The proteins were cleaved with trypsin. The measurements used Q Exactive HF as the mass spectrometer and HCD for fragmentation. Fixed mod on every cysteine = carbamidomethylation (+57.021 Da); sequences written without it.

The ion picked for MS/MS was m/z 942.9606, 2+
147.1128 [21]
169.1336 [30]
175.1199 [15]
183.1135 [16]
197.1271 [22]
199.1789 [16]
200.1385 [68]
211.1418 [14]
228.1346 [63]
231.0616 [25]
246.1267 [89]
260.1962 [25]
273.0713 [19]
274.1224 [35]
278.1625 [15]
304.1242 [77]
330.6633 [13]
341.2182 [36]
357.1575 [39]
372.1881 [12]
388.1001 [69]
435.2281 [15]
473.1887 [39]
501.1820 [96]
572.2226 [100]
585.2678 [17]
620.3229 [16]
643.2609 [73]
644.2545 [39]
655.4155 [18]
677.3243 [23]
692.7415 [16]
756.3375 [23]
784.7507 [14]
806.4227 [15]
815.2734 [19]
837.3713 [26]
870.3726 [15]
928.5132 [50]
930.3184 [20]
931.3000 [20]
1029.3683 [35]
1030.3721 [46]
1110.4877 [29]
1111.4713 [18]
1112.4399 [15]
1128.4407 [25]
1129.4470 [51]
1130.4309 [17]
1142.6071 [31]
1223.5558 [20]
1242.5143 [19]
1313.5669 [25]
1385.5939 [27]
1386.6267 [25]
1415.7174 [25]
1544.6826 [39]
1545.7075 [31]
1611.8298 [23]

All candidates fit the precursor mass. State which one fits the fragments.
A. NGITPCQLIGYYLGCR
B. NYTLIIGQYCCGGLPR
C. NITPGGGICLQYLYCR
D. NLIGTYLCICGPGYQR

D, that is, NLIGTYLCICGPGYQR. Totals of matched b and y ions: 1 for A, 3 for B, 2 for C and 10 for D.

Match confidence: very strong, 99%
Identified fragments:
  175.12 y1
  620.32 y5
  677.32 y6
  837.37 y7
  1110.49 y9
  1223.56 y10
  1386.63 y11
  1544.68 y13
  228.13 b2
  341.22 b3
  200.14 a2